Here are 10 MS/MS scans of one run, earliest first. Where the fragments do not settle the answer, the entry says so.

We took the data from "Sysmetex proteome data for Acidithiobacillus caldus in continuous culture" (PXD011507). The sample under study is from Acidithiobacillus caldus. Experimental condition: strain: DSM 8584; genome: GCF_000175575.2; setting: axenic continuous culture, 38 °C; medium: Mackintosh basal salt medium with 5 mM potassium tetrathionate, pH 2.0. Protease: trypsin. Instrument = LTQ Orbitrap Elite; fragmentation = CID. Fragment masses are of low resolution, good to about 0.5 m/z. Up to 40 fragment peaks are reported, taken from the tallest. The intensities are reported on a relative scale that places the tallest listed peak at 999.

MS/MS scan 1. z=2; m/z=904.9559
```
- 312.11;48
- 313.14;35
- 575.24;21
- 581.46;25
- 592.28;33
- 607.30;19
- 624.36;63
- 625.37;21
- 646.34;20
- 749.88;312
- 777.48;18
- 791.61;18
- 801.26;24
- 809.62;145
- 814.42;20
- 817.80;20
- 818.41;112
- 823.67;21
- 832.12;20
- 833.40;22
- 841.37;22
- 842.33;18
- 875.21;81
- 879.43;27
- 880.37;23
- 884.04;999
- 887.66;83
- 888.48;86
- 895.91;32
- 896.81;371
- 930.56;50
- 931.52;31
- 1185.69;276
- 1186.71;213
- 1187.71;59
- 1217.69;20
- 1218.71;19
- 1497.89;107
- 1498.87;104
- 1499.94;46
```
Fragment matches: y6 = 592.28, y9 +AGI = 833.40, y10 +P = 930.56, y13 +PSA = 1185.69, y16 +PSK = 1497.89, y16++ = 749.88, y17++ +H = 818.41, b2 +(carb)-MH = 312.11, b5 +PSK = 624.36, b8 +PSA = 879.43, b12 = 1217.69, y6-NH3 = 575.24, b5-NH3 = 607.30, p-H2O++ = 895.91, p-NH3++ = 896.81, b5 isotope = 625.37, y10 isotope = 931.52, y13 isotope = 1186.71, b12 isotope = 1218.71, y16 isotope = 1498.87
Peptide: (carb)-MHPSKPSAPAGISAESAK [outside chance]
Measured neutral mass: 1807.897 Da

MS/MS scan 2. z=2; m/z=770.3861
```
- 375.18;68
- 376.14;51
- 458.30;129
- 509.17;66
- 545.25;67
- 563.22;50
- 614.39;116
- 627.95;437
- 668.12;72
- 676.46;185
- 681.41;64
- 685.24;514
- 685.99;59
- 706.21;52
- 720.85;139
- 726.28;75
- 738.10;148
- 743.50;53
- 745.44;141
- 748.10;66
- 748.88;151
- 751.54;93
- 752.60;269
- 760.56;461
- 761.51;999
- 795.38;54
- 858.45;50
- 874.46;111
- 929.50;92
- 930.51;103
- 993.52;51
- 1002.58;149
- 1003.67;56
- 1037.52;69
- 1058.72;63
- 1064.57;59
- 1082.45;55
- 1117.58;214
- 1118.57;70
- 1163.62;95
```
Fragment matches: y4 = 458.30, y6 +GV = 614.39, y7 +M = 745.44, y8 +E = 874.46, y9 +Q = 1002.58, y10 +D = 1117.58, y11++ +H = 627.95, y12++ +N(deam) = 685.24, y13++ +A = 720.85, b7 = 795.38, b10 +MGV = 1082.45, y12-H2O++ = 676.46, b10-H2O = 1064.57, p-H2O++ = 761.51, y9 isotope = 1003.67, y10 isotope = 1118.57
Peptide: VAN(deam)HDQEMGVAIVR [probable]
Error: +4.2 ppm; Bond coverage: 9 of 13; Measured neutral mass: 1538.758 Da

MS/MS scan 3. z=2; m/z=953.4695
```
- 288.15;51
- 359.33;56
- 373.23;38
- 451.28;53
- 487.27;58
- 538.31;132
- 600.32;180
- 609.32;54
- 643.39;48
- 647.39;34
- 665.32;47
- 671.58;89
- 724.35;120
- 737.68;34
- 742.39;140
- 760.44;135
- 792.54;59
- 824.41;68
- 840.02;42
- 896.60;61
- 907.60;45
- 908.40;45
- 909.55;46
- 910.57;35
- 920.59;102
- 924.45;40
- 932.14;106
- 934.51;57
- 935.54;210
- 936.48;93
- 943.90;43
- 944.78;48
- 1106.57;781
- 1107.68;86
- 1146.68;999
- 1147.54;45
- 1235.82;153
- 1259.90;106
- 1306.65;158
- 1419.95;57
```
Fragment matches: y4 = 538.31, y5 +A = 609.32, y7 +SQ = 824.41, y10 +PGQ = 1106.57, y12 +AE = 1306.65, y15++ +MQI = 840.02, y16++ +L = 896.60, b3 +(carb)-ALM = 359.33, b4 +Q = 487.27, b5 +I = 600.32, b6 +A = 671.58, y8-H2O = 934.51, y8-NH3 = 935.54, a6 = 643.39, y10 isotope = 1107.68
Peptide: (carb)-ALMQIAEPGQSQAPHER [probable]
Error: +4.3 ppm; Bond coverage: 10 of 16; Measured neutral mass: 1904.924 Da

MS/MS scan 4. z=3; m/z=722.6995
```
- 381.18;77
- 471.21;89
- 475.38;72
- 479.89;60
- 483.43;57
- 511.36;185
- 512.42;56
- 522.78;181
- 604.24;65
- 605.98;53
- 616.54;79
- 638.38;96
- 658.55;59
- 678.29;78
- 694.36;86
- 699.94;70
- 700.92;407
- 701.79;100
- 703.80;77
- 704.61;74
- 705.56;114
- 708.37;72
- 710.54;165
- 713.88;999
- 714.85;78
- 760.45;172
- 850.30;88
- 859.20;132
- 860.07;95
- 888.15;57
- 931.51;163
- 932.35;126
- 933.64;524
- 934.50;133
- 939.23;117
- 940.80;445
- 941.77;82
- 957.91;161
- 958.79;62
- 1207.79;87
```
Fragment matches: y7 = 760.45, y9++ +PT = 479.89, y16++ = 859.20, y17++ +Y = 940.80, b10 = 1207.79, b10++ = 604.24, y12-H2O++ = 658.55, y17-H2O++ = 931.51, b12-H2O++ = 694.36, y9-NH3++ or y9-H2O++ = 471.21
Peptide: WVYPTKGEDMPTPVFVNGK isolated at M+1 [uncertain]
Measured neutral mass: 2165.077 Da (M+1 peak)

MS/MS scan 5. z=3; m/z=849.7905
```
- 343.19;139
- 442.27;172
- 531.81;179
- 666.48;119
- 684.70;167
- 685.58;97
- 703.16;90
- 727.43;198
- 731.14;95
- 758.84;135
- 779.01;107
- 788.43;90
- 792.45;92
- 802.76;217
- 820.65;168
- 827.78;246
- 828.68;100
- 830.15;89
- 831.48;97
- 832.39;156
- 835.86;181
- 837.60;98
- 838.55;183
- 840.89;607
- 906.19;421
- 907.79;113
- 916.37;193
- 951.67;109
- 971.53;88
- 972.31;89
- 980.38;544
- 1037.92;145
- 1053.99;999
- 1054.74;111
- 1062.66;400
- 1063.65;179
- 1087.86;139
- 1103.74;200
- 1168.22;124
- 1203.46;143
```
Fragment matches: y10 = 1062.66, y10++ = 531.81, y12++ +RL = 666.48, y13++ +E = 731.14, y16++ +QEL = 916.37, y17++ +A = 951.67, y18++ +G = 980.38, y19++ +F = 1053.99, y22++ +AEV = 1203.46, y22+++ = 802.76, b3 +(carb)-VAE = 343.19, b4 +V = 442.27, b15++ = 820.65, y10 isotope = 1063.65
Peptide: (carb)-VAEVFGAQELERLPGQQAIGHVR [uncertain]
Measured neutral mass: 2546.350 Da

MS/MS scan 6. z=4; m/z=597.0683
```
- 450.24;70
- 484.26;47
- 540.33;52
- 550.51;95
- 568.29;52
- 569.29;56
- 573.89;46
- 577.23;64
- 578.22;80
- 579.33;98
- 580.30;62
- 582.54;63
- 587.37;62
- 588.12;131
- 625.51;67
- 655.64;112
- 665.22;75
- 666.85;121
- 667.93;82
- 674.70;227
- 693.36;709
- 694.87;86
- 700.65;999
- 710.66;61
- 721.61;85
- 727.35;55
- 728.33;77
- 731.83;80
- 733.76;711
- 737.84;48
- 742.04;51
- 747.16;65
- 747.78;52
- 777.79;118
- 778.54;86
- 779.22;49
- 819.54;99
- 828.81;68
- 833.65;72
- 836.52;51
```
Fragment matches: y18+++ = 666.85, y19+++ +T = 700.65, y20+++ +V = 733.76, b14++ = 731.83, y12++ or b13++ = 674.70
Peptide: DAVTGEHLTLPGRDVGSLMLFR isolated at M+1 [outside chance]
Measured neutral mass: 2384.244 Da (M+1 peak)

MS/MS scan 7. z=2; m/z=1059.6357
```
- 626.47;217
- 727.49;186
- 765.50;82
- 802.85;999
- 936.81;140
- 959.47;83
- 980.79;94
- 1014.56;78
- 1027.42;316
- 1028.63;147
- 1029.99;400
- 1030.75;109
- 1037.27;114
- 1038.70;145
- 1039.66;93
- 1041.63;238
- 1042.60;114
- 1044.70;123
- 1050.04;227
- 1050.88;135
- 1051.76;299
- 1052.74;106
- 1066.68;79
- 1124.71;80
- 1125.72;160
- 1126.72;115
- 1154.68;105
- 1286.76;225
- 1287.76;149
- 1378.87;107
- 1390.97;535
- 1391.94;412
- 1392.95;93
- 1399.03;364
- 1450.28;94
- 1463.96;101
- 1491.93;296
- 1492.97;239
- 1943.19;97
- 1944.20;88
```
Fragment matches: y5 = 626.47, y9 = 980.79, y10 +A = 1051.76, y13 +PLE = 1390.97, y15++ +GR = 802.85, y18++ +IAE = 959.47, b7 = 727.49, b10 +PLE = 1066.68, b14 = 1378.87, b15 +L = 1491.93, b19 = 1943.19, a10 = 1038.70, a15 = 1463.96, p-H2O++ = 1050.04, y10 isotope = 1052.74, y13 isotope = 1391.94, b15 isotope = 1492.97, b19 isotope = 1944.20
Peptide: SLIAEGRPLEAGALLPILQR isolated at M+1 [probable]
Bond coverage: 8 of 19; Measured neutral mass: 2117.257 Da (M+1 peak)

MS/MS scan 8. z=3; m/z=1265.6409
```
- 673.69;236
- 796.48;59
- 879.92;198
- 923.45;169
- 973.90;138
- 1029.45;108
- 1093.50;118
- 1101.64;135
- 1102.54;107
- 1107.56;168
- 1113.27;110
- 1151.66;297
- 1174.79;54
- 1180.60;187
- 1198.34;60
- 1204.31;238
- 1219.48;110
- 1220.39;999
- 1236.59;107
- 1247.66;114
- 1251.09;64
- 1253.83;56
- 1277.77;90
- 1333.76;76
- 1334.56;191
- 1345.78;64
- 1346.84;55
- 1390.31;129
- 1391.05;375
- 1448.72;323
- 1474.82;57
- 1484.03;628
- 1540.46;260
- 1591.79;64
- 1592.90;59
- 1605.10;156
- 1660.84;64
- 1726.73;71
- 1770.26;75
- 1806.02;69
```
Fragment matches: y15++ = 879.92, y16++ +S = 923.45, y17++ +T = 973.90, y20++ +VQQ = 1151.66, y21++ +H = 1220.39, y22++ +D = 1277.77, y23++ +L = 1334.56, y24++ +L = 1391.05, y25++ +D = 1448.72, y26++ +A = 1484.03, y27++ +I = 1540.46, y28++ +E = 1605.10, y29+++ +Q = 1113.27, y30++ +D = 1726.73, y31++ +S = 1770.26, y31+++ = 1180.60, y32+++ +A = 1204.31, y33+++ +P = 1236.59, b15 = 1591.79, b15++ = 796.48, y18-H2O++ or y18-NH3++ = 1029.45, y19-H2O++ or y19-NH3++ = 1093.50, b15 isotope = 1592.90
Peptide: SPASDQEIADLLDHVQQTSPVTDMVRYPTPVQ(deam)VR isolated at M+1 [favoured] or SPASDQEIADLLDHVQQ(deam)TSPVTDMVRYPTPVQVR isolated at M+1 [outside chance] or SPASDQEIADLLDHVQ(deam)QTSPVTDMVRYPTPVQVR isolated at M+1 [outside chance]
Measured neutral mass: 3793.901 Da (M+1 peak)

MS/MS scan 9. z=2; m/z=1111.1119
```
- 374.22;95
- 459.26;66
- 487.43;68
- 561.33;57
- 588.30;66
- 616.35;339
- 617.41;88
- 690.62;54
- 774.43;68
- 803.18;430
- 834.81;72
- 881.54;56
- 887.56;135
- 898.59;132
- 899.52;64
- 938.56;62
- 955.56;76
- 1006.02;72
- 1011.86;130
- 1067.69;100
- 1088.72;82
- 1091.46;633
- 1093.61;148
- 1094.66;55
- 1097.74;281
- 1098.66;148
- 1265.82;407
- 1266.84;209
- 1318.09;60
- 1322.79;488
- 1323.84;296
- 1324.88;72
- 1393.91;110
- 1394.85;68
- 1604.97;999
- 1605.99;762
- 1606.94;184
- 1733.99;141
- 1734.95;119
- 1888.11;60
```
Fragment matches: y5 = 561.33, y7 +NV = 774.43, y8 +L = 887.56, y10 +PI = 1097.74, y12 +PA = 1265.82, y13 +G = 1322.79, y14 +A = 1393.91, y16 +PN = 1604.97, y16++ = 803.18, y17 +E = 1733.99, b3 +PLY = 374.22, b4 +I = 487.43, b5 +E = 616.35, b8 +PNA = 898.59, b9 +G = 955.56, b18 = 1888.11, b8-NH3 = 881.54, b9-NH3 = 938.56, a4 = 459.26, a5 = 588.30, b5 isotope = 617.41, b8 isotope = 899.52, y10 isotope = 1098.66, y12 isotope = 1266.84, y13 isotope = 1323.84, y14 isotope = 1394.85, y16 isotope = 1605.99, y17 isotope = 1734.95
Peptide: PLYIEPNAGPAPILNVIDSAR isolated at M+1 [secure]
Bond coverage: 11 of 20; Measured neutral mass: 2220.209 Da (M+1 peak)

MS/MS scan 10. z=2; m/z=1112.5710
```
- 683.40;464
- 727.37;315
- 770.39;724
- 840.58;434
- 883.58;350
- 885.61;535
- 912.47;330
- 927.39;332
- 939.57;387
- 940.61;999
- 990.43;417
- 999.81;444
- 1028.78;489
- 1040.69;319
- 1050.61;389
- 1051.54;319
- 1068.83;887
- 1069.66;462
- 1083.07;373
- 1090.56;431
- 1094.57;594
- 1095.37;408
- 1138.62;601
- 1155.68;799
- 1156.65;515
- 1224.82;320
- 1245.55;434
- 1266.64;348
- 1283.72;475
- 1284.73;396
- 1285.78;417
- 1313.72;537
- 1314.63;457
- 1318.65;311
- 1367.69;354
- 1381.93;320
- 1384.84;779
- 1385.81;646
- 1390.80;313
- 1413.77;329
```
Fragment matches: y5 = 683.40, y6 +S = 770.39, y7 +L = 883.58, y8 +G = 940.61, y9 +Q = 1068.83, y10 +S = 1155.68, y11 +Q = 1283.72, y12 +T = 1384.84, y17++ = 999.81, b7 = 840.58, y12 isotope = 1385.81
Peptide: LIGYDN(deam)YTQSQGLSFVVYR [uncertain] or LIGYDNYTQSQGLSFVVYR isolated at M+1 [outside chance]
A deamidated peptide is hard to tell from a heavier isotope of the unmodified one.
Measured neutral mass: 2223.127 Da